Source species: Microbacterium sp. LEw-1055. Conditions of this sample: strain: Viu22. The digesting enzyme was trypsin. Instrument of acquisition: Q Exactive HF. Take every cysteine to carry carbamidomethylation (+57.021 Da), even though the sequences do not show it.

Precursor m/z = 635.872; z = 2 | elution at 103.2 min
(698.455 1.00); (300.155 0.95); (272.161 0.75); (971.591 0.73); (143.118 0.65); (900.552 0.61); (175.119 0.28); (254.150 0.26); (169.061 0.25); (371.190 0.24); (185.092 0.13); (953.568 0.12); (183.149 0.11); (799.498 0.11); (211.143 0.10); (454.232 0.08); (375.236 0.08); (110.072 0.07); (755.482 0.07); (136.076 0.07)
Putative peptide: (ac)-SGIATTPLLSIR
Conf.: 99%
Modifications: acetylation on the N-terminus | Cleavages seen: 6 of 11
Identified fragments: 175.12 y1 +R, 375.24 y3 +SI, 698.46 y6 +PLL, 799.50 y7 +T, 900.55 y8 +T, 971.59 y9 +A, 300.16 b3 +(ac)-SGI, 371.19 b4 +A, 953.57 y9-H2O, 169.06 b2-H2O, 454.23 b5-H2O, 272.16 a3, 183.15 internal-PL-CO, 211.14 internal-PL